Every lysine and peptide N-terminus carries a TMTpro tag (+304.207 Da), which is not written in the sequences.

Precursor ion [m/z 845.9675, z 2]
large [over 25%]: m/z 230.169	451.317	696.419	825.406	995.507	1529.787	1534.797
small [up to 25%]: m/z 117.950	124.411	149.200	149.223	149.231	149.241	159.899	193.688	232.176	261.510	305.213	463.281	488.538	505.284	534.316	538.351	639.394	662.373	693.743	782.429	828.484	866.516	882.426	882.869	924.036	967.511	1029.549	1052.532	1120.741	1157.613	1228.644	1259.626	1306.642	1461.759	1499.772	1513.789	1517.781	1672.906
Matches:
1. GTAQM[+31.9898]GLGTSK - strong, 90%
Precursor error: -0.7 ppm; Bond coverage: 9 of 10; Source protein: Perilipin-4 (Plin4, O88492); Organism: Mus musculus; Observed mass: 1689.920 Da
Peak assignments:
451.32 y1
696.42 y4
995.51 b7
825.41 b5
882.43 b6
305.21 intact tag
538.35 y2
1029.55 y7
1157.61 y8
967.51 a7
662.37 b4
1228.64 y9
463.28 b2
866.52 y6
1052.53 b8
639.39 y3
534.32 b3

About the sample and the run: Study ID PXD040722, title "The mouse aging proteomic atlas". The material is from Mus musculus. Experimental condition: strain: C57BL/6J; genotype: wild type; mixed in run: ages 6, 15, 24 and 30 months. Proteins were digested with trypsin. The experiment used Orbitrap Fusion Lumos as its mass spectrometer.